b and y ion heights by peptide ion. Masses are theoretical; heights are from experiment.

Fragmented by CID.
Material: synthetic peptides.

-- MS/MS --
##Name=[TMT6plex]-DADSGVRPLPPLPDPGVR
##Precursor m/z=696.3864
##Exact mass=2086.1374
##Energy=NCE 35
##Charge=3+
428.262 = 57% (y4), 465.746 = 1% (b7^2), 531.261 = 8% (b3), 675.315 = 3% (b5), 724.409 = 3% (b12^2),
778.949 = 8% (y15^2), 830.449 = 100% (b14^2)

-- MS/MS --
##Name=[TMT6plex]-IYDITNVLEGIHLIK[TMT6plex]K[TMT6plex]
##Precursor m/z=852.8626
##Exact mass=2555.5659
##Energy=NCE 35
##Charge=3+
343.254 = 16% (b1), 367.270 = 2% (y2^2), 376.276 = 33% (y1), 423.812 = 4% (y3^2), 480.355 = 11% (y4^2),
506.318 = 10% (b2), 548.884 = 58% (y5^2), 605.426 = 11% (y6^2), 621.345 = 87% (b3), 633.937 = 67% (y7^2),
698.458 = 17% (y8^2), 733.534 = 61% (y2), 734.429 = 44% (b4), 755.000 = 14% (y9^2), 799.443 = 37% (b12^2),
804.534 = 19% (y10^2), 835.476 = 27% (b5), 846.618 = 17% (y3), 855.985 = 7% (b13^2), 861.556 = 7% (y11^2),
912.527 = 35% (b14^2), 949.519 = 38% (b6), 959.702 = 61% (y4), 968.622 = 100% (y13^2), 1026.135 = 23% (y14^2),
1048.588 = 42% (b7), 1091.156 = 35% (b15^2), 1096.761 = 61% (y5), 1107.667 = 77% (y15^2), 1161.672 = 17% (b8),
1209.845 = 5% (y6), 1266.866 = 17% (y7), 1290.714 = 29% (b9), 1347.736 = 20% (b10), 1395.909 = 9% (y8),
1460.820 = 26% (b11), 1508.993 = 5% (y9), 1597.879 = 3% (b12), 1710.963 = 1% (b13), 1824.047 = 2% (b14)

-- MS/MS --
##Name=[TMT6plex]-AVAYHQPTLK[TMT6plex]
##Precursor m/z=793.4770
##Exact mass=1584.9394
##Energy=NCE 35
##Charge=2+
301.207 = 9% (b1), 376.276 = 17% (y1), 400.276 = 18% (b2), 450.250 = 2% (b6^2), 471.313 = 27% (b3),
476.793 = 1% (y6^2), 489.360 = 7% (y2), 549.301 = 2% (b8^2), 590.407 = 4% (y3), 605.843 = 7% (b9^2),
634.376 = 35% (b4), 643.377 = 7% (y9^2), 687.460 = 100% (y4), 771.435 = 48% (b5), 815.519 = 13% (y5),
899.494 = 61% (b6), 952.578 = 31% (y6), 1097.594 = 2% (b8), 1115.641 = 19% (y7), 1186.678 = 15% (y8),
1210.678 = 7% (b9), 1285.747 = 5% (y9)

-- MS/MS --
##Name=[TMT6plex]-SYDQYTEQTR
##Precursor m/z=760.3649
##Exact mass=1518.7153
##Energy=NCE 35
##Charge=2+
317.202 = 8% (b1), 399.193 = 1% (y6^2), 404.225 = 10% (y3), 463.222 = 3% (y7^2), 480.266 = 8% (b2),
533.268 = 4% (y4), 595.292 = 100% (b3), 602.267 = 6% (y9^2), 634.315 = 14% (y5), 723.351 = 23% (b4),
797.379 = 11% (y6), 886.414 = 18% (b5), 925.437 = 69% (y7), 987.462 = 8% (b6), 1040.464 = 10% (y8),
1116.505 = 23% (b7), 1203.528 = 6% (y9), 1244.563 = 7% (b8), 1345.611 = 17% (b9)

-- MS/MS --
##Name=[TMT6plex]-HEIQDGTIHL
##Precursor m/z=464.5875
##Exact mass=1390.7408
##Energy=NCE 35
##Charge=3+
184.118 = 1% (b1^2), 242.150 = 3% (y4^2), 248.639 = 21% (b2^2), 269.161 = 21% (y2), 305.182 = 50% (b3^2),
367.229 = 34% (b1), 369.211 = 93% (b4^2), 382.245 = 10% (y3), 392.203 = 34% (y7^2), 426.724 = 81% (b5^2),
448.745 = 17% (y8^2), 455.235 = 13% (b6^2), 483.293 = 9% (y4), 496.272 = 100% (b2), 505.759 = 17% (b7^2),
513.267 = 1% (y9^2), 540.314 = 40% (y5), 562.301 = 6% (b8^2), 609.356 = 83% (b3), 630.830 = 16% (b9^2),
655.341 = 87% (y6), 737.414 = 3% (b4), 783.400 = 36% (y7), 896.484 = 1% (y8)

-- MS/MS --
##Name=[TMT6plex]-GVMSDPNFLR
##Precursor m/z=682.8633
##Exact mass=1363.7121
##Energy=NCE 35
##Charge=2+
287.192 = 1% (b1), 386.260 = 2% (b2), 517.301 = 2% (b3), 604.333 = 2% (b4), 646.367 = 100% (y5),
719.360 = 92% (b5), 930.455 = 2% (b7), 979.467 = 2% (y8), 1077.524 = 1% (b8), 1190.608 = 1% (b9)

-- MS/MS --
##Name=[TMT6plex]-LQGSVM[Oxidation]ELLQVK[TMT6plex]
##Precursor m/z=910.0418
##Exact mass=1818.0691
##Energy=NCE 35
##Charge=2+
343.254 = 37% (b1), 376.276 = 100% (y1), 471.313 = 46% (b2), 475.344 = 65% (y2), 528.334 = 18% (b3),
553.328 = 1% (y7^2), 602.862 = 4% (y8^2), 603.403 = 75% (y3), 615.366 = 43% (b4), 714.435 = 63% (b5),
716.487 = 61% (y4), 738.918 = 3% (y11^2), 829.571 = 55% (y5), 861.470 = 13% (b6), 958.613 = 31% (y6),
990.513 = 36% (b7), 1103.597 = 35% (b8), 1105.649 = 26% (y7), 1204.717 = 11% (y8), 1216.681 = 42% (b9),
1291.749 = 9% (y9), 1344.740 = 37% (b10), 1348.771 = 29% (y10), 1443.808 = 43% (b11), 1476.829 = 20% (y11)

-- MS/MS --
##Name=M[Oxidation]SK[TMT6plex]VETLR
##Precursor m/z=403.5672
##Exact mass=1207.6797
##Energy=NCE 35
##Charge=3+
175.119 = 12% (y1), 235.075 = 37% (b2), 259.650 = 3% (y4^2), 288.203 = 37% (y2), 296.670 = 87% (b3^2),
309.184 = 9% (y5^2), 346.204 = 65% (b4^2), 389.251 = 85% (y3), 410.725 = 12% (b5^2), 461.249 = 8% (b6^2),
487.813 = 73% (y6^2), 517.791 = 5% (b7^2), 518.293 = 100% (y4), 531.329 = 31% (y7^2), 592.333 = 5% (b3),
617.362 = 53% (y5)

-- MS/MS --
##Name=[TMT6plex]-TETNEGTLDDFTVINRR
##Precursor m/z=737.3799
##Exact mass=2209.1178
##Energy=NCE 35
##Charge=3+
279.677 = 1% (y4^2), 329.211 = 2% (y5^2), 331.218 = 4% (b1), 379.735 = 3% (y6^2), 445.263 = 3% (y3),
453.269 = 100% (y7^2), 460.260 = 9% (b2), 510.783 = 77% (y8^2), 558.347 = 3% (y4), 561.308 = 4% (b3),
568.296 = 4% (y9^2), 624.838 = 2% (y10^2), 657.415 = 3% (y5), 675.351 = 11% (b4), 703.873 = 38% (y12^2),
758.463 = 2% (y6), 768.394 = 3% (y13^2), 804.394 = 24% (b5), 825.416 = 2% (y14^2), 861.415 = 9% (b6),
875.940 = 16% (y15^2), 905.532 = 3% (y7), 940.460 = 7% (y16^2), 962.463 = 12% (b7), 1018.510 = 25% (b16^2),
1020.559 = 4% (y8), 1075.547 = 6% (b8), 1135.585 = 1% (y9), 1190.574 = 26% (b9), 1305.601 = 30% (b10)